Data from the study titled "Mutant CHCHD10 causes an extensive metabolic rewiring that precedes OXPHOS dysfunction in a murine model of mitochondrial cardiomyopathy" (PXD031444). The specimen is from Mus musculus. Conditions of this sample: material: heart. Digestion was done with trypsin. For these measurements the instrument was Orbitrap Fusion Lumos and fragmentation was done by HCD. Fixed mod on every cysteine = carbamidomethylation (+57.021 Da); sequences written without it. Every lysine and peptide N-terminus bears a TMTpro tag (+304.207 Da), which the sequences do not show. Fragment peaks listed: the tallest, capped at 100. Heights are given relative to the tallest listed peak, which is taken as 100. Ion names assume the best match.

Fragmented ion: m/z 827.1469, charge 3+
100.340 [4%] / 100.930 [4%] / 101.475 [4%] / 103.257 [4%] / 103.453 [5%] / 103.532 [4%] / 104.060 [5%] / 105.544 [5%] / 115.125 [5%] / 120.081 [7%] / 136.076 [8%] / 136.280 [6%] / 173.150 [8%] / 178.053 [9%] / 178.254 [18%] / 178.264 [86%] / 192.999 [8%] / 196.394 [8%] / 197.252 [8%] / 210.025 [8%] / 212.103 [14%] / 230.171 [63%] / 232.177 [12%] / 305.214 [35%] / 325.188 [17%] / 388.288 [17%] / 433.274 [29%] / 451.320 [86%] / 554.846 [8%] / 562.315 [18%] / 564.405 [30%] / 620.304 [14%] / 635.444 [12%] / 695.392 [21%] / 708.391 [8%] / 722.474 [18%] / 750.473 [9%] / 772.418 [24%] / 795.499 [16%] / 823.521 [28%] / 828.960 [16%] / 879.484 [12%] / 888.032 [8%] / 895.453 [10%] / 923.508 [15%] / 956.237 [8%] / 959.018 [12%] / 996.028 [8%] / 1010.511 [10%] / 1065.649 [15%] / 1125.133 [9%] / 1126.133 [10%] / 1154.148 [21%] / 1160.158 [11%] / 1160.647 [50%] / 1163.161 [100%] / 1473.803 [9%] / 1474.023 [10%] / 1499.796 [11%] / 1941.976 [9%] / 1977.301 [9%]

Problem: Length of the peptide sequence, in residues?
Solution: Its length is 14 residues.

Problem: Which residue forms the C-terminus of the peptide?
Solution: Lysine, symbol K.

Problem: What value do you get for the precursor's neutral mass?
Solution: Multiplying (m/z − 1.00728) by 3 gives a neutral mass of 2478.419 Da.

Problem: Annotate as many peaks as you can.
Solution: 451.320 y1; 564.405 y2; 635.444 y3; 722.474 y4; 823.521 y5; 1065.649 y7; 433.274 b1; 562.315 b2; 895.453 b5; 772.418 b8++; 828.960 b9++; 879.484 b10++; 120.081 Imm-F; 305.214 whole tag

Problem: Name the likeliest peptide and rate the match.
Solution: QEFGESKEITSAIK - near certain, 99%

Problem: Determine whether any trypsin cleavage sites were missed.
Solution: 1 left uncut: after K7.

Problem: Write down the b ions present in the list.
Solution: b1, b2, b5, b8, b9 and b10.

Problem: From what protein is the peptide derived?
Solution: Methylmalonyl-CoA mutase, mitochondrial (Mmut, P16332), residues 587 to 600.

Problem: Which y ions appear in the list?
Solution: y1, y2, y3, y4, y5 and y7.